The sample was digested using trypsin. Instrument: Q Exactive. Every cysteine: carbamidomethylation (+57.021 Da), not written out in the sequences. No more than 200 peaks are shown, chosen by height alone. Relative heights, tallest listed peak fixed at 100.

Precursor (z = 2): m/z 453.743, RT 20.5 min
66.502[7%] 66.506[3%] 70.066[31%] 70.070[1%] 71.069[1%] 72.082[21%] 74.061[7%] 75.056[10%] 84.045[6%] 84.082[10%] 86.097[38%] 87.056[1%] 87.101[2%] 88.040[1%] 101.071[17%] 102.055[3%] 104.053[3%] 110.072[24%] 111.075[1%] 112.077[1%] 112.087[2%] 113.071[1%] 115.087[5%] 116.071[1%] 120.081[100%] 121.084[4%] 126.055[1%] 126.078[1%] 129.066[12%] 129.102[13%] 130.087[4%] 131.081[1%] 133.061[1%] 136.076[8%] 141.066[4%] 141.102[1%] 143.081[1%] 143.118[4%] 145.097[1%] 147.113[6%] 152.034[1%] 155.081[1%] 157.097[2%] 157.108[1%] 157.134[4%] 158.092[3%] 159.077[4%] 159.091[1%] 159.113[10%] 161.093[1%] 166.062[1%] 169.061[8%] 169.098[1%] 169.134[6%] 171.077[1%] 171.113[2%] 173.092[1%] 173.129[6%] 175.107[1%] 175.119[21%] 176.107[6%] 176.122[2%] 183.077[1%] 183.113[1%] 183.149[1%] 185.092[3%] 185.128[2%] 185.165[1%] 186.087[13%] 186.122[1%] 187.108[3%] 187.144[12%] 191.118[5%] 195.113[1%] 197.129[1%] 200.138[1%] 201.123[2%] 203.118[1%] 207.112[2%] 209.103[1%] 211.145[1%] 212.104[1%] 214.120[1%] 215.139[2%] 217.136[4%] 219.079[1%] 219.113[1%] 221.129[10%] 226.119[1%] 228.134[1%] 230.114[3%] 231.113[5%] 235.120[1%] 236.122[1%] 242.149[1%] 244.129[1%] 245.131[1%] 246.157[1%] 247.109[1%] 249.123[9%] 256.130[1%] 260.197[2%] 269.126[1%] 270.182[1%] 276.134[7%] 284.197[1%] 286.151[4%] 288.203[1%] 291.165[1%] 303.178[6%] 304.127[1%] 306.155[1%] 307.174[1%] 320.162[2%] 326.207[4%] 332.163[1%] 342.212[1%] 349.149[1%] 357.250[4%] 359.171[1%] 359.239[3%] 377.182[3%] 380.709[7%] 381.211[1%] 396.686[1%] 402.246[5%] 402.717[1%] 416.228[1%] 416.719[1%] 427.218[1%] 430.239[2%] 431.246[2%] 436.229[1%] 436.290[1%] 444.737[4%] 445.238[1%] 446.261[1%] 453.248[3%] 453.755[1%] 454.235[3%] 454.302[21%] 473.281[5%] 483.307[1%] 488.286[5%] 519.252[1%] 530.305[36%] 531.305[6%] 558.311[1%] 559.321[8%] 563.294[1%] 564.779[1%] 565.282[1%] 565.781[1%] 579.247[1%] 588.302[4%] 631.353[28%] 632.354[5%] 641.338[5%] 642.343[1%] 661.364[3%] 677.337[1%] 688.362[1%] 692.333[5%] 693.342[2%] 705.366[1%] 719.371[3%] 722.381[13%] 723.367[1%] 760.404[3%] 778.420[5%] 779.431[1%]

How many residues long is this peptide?
It has 9 residues.

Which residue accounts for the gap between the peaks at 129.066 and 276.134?
Delta = 147.068; match: phenylalanine (F) (residue mass 147.068).

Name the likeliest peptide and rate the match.
GAFTGAVQR - 0.99

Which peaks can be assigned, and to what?
72.08 → immonium V
74.06 → immonium T
84.05 → immonium Q-17
101.07 → a2
112.09 → immonium R-17
120.08 → immonium F
121.08 → immonium F 13C
129.07 → b2
131.08 → int TG-28
141.07 → int TG-18
143.12 → int AV-28
157.11 → y1-18
158.09 → y1-17
159.08 → int TG
171.11 → int AV
175.12 → y1
176.12 → y1 13C
191.12 → int AF-28
200.14 → int VQ-28
212.10 → int TGA-18
219.11 → int AF
221.13 → int FT-28
228.13 → int VQ
230.11 → int TGA
231.11 → int FT-18
249.12 → int FT
276.13 → b3
286.15 → y2-17
303.18 → y2
307.17 → y6-18^2
320.16 → int AFT
359.17 → b4-18
377.18 → b4
380.71 → y7-18^2
381.21 → y7-18^2 13C
402.25 → y3
416.23 → y8-18^2
416.72 → y8-17^2
444.74 → parent-18^2
445.24 → parent-18^2 13C
473.28 → y4
530.31 → y5
531.31 → y5 13C
631.35 → y6
632.35 → y6 13C
760.40 → y7-18
778.42 → y7

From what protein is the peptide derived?
Sigma-54 dependent transcriptional regulator, Fis family (MXAN_3095, Q1D7S5), residues 217 to 225.

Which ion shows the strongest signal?
The ion immonium F gives the peak at m/z 120.081; it corresponds to the immonium ion of phenylalanine.